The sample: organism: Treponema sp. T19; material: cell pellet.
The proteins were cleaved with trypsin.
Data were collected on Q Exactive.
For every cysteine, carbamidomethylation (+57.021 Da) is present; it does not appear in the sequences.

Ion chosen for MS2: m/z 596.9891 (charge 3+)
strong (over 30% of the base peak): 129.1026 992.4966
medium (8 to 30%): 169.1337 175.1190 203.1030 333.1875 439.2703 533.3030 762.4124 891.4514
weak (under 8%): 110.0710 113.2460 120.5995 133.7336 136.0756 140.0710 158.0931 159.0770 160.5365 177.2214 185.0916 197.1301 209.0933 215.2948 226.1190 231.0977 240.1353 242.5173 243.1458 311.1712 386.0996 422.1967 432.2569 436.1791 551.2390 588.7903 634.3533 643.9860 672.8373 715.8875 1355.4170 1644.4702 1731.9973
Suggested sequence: TEKPVNKTEGATTVGTR, confident
Modifications: none; Formula: C74H129N23O28; Calculated mass: 1787.9377 Da; Mass error: +4.3 ppm; Share of listed intensity explained: 49%; Bond coverage: 10 of 16; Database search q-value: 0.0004; Protein match: Uncharacterized protein (HMPREF9195_00429, A0AA87NTM1); Precursor neutral mass: 1787.945 Da; Residues whose order the peaks leave open: T1-E2, P4-K7, G10-A11, G15-T16
Peak identities:
992.50 → y10
762.41 → y8
203.10 → a2
891.45 → y9
533.30 → y5
175.12 → y1
169.13 → int(PV-CO)
333.19 → y3
634.35 → y6
197.13 → int(PV)
243.15 → int(NK)
311.17 → int(PVN)
231.10 → b2
715.89 → y14^2+
432.26 → y4
159.08 → int(GT)
158.09 → y1-NH3